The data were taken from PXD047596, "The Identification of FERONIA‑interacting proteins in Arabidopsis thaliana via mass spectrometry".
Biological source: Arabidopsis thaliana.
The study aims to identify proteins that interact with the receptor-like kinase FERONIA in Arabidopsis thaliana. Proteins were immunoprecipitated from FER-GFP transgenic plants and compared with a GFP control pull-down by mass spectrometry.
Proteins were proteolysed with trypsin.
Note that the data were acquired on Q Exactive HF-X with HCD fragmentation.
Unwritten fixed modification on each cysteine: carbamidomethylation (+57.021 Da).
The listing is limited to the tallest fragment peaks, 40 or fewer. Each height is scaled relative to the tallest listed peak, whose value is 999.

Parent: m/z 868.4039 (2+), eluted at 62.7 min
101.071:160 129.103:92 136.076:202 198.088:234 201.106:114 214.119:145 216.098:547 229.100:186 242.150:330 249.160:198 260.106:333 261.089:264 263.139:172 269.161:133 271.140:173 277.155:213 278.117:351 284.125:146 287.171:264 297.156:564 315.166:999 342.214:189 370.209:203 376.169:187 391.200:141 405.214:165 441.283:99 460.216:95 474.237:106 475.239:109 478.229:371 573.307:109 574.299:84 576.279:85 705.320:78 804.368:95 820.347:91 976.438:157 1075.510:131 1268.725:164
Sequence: DAPMFVVGVN[Deamidated]EHEYK
ID confidence: good
Formula: C78H114N18O25S | Calculated monoisotopic mass: 1734.7923 Da | Error: +0.5 ppm | Intensity explained: 13% | Precursor neutral mass: 1734.793 Da | Order not fixed by the main ion series: D1-P3, M4-V6, H12-K15
Peak identities:
129.103 → y1-H2O+
136.076 → Imm-Y
284.125 → b3+
460.216 → y7++
576.279 → y4+
705.320 → y5+
820.347 → y6+
976.438 → y8+
1075.510 → y9+